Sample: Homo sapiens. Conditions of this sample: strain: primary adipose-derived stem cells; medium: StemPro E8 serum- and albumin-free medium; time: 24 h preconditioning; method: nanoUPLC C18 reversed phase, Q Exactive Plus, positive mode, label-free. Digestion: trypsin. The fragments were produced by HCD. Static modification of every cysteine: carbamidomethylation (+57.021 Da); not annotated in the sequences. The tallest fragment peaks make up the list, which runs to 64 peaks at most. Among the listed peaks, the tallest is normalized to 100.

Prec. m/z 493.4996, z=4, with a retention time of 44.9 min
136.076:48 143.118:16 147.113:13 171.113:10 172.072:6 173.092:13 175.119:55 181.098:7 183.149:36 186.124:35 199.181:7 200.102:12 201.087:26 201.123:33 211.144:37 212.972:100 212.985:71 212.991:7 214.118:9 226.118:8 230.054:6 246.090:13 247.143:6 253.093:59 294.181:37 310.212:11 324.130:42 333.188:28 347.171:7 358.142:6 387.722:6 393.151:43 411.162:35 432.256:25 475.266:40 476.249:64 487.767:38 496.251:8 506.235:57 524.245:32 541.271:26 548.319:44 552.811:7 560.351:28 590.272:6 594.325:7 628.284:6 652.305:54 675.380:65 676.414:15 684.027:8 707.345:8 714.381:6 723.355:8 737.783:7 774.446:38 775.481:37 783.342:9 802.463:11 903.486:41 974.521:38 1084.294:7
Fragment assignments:
- 175.119: y1 +R
- 333.188: y3 +TG
- 432.256: y4 +V
- 560.351: y5 +K
- 675.380: y6 +D
- 774.446: y7 +V
- 387.722: y7^2
- 903.486: y8 +E
- 974.521: y9 +A
- 487.767: y9^2
- 594.325: y11^2 +NV
- 253.093: b2 +DH
- 324.130: b3 +A
- 411.162: b4 +S
- 524.245: b5 +I
- 652.305: b6 +Q
- 783.342: b7 +M
- 393.151: b4-H2O
- 506.235: b5-H2O
- 496.251: a5
- 143.118: int(VA-CO)
- 171.113: int(VA)
- 173.092: int(AE-CO)
- 186.124: int(NV-CO)
- 201.087: int(AE)
- 201.123: int(SI)
- 214.118: int(NV)
- 246.090: int(MN)
Plausible peptides: {"DHASIQMNVAEVDKVTGR via the M+1 peak": 0.90}
PTMs: none
Calculated mass: 1968.9687 Da